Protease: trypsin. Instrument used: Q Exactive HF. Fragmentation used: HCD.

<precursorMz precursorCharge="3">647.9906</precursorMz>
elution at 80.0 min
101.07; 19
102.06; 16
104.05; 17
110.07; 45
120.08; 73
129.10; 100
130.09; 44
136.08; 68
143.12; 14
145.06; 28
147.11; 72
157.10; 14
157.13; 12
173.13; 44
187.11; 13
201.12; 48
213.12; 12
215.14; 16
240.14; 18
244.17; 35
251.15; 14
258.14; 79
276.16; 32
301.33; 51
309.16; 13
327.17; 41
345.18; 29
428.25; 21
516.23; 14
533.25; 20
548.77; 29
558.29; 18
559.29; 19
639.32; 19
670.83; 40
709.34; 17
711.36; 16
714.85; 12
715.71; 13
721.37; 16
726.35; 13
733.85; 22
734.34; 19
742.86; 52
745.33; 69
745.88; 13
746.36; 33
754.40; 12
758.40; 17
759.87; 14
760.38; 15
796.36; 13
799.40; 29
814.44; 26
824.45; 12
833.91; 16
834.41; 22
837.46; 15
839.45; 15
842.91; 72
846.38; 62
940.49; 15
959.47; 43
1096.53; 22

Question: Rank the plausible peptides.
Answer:
#1 SGISLGSPFHLTPDQEEK: 0.99

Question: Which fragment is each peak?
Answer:
m/z 101.07: immonium Q
m/z 102.06: immonium E
m/z 110.07: immonium H
m/z 120.08: immonium F
m/z 129.10: y1-H2O
m/z 130.09: y1-NH3
m/z 145.06: b2
m/z 147.11: y1
m/z 173.13: int(IS-CO)
m/z 201.12: int(IS)
m/z 215.14: int(LT)
m/z 240.14: b3-H2O
m/z 251.15: int(HL)
m/z 258.14: b3
m/z 276.16: y2
m/z 327.17: b4-H2O
m/z 345.18: b4
m/z 516.23: y4-NH3
m/z 533.25: y4
m/z 548.77: y9²⁺
m/z 670.83: y11²⁺
m/z 733.85: y13-H2O²⁺
m/z 734.34: y13-NH3²⁺
m/z 742.86: y13²⁺
m/z 745.33: y6
m/z 760.38: b15-H2O²⁺
m/z 799.40: y14²⁺
m/z 833.91: b16²⁺
m/z 834.41: b16²⁺ isotope
m/z 842.91: y15²⁺
m/z 846.38: y7
m/z 959.47: y8
m/z 1096.53: y9

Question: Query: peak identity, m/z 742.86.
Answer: m/z 742.86 represents y13²⁺, namely the last 13 residues (GSPFHLTPDQEEK), charge 2+.

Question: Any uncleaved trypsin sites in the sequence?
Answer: None were missed.

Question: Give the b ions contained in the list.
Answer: b2, b3, b4 and b16.

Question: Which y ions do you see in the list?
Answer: y1, y2, y4, y6, y7, y8, y9, y11, y13, y14 and y15.